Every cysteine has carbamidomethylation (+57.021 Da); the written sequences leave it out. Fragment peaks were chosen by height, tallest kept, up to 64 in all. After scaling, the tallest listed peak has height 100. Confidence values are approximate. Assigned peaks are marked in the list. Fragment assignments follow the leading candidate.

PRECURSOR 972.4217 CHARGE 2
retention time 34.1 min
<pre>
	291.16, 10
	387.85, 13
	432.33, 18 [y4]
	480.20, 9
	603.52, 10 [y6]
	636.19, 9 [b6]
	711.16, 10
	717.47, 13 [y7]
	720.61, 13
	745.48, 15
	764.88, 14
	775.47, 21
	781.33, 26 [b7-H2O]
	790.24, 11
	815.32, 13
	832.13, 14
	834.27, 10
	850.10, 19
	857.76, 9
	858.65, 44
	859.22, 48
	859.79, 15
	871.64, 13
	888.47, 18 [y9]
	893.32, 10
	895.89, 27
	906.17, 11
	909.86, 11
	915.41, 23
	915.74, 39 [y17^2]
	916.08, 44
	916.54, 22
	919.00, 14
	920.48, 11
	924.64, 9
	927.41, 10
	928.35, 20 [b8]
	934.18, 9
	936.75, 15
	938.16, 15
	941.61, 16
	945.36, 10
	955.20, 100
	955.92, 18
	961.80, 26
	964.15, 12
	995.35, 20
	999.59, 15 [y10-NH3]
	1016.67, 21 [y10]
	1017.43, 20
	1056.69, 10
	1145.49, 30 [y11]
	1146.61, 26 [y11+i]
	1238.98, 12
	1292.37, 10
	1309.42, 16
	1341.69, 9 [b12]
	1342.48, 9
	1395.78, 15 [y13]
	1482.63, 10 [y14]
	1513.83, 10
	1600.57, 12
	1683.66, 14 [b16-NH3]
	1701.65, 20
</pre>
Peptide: NAFESSYEQNGNGNSTPK (prob. 0.99)
Elemental formula: C80H118N24O33; Calculated monoisotopic mass: 1942.8293 Da; Precursor mass error: -0.2 ppm; Bond coverage: 10 of 17; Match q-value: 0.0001; Order not fixed by the main ion series: A2-E4, N10-G11, G13-N14, S15-K18

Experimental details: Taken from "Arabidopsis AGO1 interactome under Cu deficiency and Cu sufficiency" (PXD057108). Organism: Arabidopsis thaliana. The sample: strain: Col-0; material: seedlings; time: 12 days growth; extract: Strep-Tactin affinity purification of TST-AGO1 complexes. The protease used was trypsin. The fragmentation method was CID, and the measurements were made on Orbitrap Fusion. Fragment m/z values are accurate only to about 0.5.